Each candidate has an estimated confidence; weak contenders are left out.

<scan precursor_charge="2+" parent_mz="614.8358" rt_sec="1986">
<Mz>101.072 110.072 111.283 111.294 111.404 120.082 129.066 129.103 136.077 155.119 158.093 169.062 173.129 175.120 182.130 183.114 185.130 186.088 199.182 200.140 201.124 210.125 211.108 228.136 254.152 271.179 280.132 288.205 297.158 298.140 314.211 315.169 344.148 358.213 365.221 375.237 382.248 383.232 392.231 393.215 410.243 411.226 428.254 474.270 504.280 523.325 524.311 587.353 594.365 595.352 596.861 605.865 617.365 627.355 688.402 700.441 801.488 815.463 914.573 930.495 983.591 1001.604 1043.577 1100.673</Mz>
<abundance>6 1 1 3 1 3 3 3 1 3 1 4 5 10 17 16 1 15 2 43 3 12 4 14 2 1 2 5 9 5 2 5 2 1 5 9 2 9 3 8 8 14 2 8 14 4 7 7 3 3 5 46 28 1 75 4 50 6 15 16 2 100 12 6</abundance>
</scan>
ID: GQIDDLLGEIR
Conf.: 0.90
Lower-ranked matches: none found
Mods: none
Monoisotopic mass: 1227.6459 Da
Mass error: +9.1 ppm
Explained intensity: 14%
Backbone bonds with an ion: 8 of 10
Species: Acididesulfobacillus acetoxydans
Neutral mass: 1227.657 Da
Stretches of unproven order: G1-Q2, G8-E9
Marked peaks: y(1) +R = 175.120, y(2) +I = 288.205, y(4) +GE = 474.270, y(5) +L = 587.353, y(6) +L = 700.441, y(7) +D = 815.463, y(8) +D = 930.495, y(9) +I = 1043.577, b(2) +GQ = 186.088, b(2)-NH3 = 169.062, a(2) = 158.093, a(3) = 271.179, imm(Q) = 101.072
Probably co-isolated: QVSLLALESIR/2 at m/z 614.87, with b(2) = 228.136, b(3) = 315.169, y(3) = 375.237, b(4) = 428.254, y(4) = 504.280, y(5) = 617.365, y(6) = 688.402, y(7) = 801.488, y(8) = 914.573, y(9) = 1001.604, y(10) = 1100.673

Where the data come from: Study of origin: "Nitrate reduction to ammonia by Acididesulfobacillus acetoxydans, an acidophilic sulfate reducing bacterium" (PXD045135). The sample was sourced from Acididesulfobacillus acetoxydans. Sample conditions: strain: DSM 29876; material: cells; medium: anoxic basal medium with glycerol and yeast extract; time: mid-exponential phase; treatment: nitrate as electron acceptor (20 mM nitrate). The protease here was trypsin. Precursors were fragmented using HCD; instrument: Orbitrap Exploris 480.